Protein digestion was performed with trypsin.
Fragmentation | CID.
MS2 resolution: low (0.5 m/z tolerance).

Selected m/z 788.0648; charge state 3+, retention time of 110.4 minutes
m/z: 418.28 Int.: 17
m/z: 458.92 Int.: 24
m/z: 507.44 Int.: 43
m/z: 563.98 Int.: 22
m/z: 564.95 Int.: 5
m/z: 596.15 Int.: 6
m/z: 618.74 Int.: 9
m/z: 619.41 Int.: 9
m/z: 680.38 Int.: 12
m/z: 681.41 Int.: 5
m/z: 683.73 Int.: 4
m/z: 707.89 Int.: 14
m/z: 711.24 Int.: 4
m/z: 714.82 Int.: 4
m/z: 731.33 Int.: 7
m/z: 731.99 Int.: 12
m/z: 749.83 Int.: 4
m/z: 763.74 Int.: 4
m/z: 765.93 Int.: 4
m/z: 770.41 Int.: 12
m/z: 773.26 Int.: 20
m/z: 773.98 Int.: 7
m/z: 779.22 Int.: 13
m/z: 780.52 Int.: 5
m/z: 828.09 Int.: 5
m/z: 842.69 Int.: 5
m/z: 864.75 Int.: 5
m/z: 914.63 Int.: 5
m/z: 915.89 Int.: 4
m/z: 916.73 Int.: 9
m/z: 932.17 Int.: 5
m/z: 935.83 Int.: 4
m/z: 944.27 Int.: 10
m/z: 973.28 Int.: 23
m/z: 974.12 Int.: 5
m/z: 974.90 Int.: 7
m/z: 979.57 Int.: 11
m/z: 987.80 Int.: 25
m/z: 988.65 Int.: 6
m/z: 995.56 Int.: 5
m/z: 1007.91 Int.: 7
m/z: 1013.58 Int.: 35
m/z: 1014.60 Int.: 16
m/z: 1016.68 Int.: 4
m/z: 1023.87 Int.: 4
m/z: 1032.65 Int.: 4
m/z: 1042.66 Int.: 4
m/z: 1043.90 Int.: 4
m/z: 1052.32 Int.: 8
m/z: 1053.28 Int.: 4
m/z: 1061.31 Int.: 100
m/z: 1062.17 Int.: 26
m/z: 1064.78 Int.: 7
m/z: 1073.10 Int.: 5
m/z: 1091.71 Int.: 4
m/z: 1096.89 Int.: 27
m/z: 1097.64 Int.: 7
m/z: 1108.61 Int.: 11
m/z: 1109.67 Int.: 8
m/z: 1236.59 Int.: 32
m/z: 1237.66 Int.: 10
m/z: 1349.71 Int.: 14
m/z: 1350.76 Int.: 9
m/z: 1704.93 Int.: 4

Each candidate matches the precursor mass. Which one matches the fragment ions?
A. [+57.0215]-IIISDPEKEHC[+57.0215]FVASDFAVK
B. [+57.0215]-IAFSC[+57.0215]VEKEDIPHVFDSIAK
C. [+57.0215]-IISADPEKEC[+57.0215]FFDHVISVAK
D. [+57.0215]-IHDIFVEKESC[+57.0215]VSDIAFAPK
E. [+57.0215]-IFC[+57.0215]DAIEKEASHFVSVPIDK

B fits best. Matched b and y ions by option: 5 for A, 22 for B, 5 for C, 5 for D and 4 for E.

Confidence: 85%
Labelled peaks: 418.28: y4; 680.38: y6 +FD; 458.92: y8^2+ +HV; 1013.58: y9 +P; 507.44: y9^2+; 563.98: y10^2+ +I; 749.83: y13^2+ +KED; 944.27: y16^2+ +C[+57.0215]VE; 987.80: y17^2+ +S; 1061.31: y18^2+ +F; 707.89: y18^3+; 1096.89: y19^2+ +A; 1236.59: b10; 618.74: b10^2+; 1349.71: b11 +I; 973.28: b16^2+; 1016.68: b17^2+ +S; 1073.10: b18^2+ +I; 995.56: y9-H2O; 714.82: b12-H2O^2+; 1108.61: b19^2+ or y10-H2O; 681.41: y6 iso1; 1014.60: y9 iso1; 1237.66: b10 iso1; 1350.76: b11 iso1